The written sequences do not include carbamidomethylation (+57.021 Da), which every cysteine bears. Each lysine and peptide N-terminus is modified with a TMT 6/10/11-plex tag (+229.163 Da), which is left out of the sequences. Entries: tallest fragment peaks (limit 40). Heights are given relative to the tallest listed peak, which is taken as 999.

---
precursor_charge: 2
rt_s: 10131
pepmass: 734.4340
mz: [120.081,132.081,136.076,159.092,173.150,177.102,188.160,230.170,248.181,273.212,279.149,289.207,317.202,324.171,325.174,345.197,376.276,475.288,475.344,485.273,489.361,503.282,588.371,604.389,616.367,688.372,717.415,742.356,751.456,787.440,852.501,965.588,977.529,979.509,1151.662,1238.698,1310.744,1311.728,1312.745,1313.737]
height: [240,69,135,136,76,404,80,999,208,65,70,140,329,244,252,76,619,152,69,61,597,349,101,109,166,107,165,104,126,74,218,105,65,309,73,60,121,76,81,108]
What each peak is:
376.276 → y1+ +K
489.361 → y2+ +L
604.389 → y3+ +D
751.456 → y4+ +F
852.501 → y5+ +T
965.588 → y6+ +I
1151.662 → y7+ +W
317.202 → b1+ +S
503.282 → b2+ +W
616.367 → b3+ +I
717.415 → b4+ +T
979.509 → b6+ +FD
485.273 → b2-H2O+
289.207 → a1+
475.288 → a2+
588.371 → a3+
120.081 → imm F
159.092 → imm W
230.170 → tag ion
Top hit: SWITFDLK [firm]
Formula: C65[13C]8H112N12[15N]2O17
Monoisotopic mass: 1466.8539 Da
Explained intensity: 66%
Cleavages seen: 7 of 7
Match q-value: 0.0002
Species: Homo sapiens
Measured neutral mass: 1466.853 Da
Residues whose order the peaks leave open: none

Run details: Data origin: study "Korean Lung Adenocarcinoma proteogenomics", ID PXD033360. Taxon: Homo sapiens. Sample details: material: lung tissue; clinical group: never-smoker lung adenocarcinoma without EGFR or ALK alteration; extract: tryptic peptides, high-pH reversed-phase fraction, global proteome; fraction: 24. Protein digestion was performed with trypsin. Instrument and fragmentation method: Q Exactive, HCD.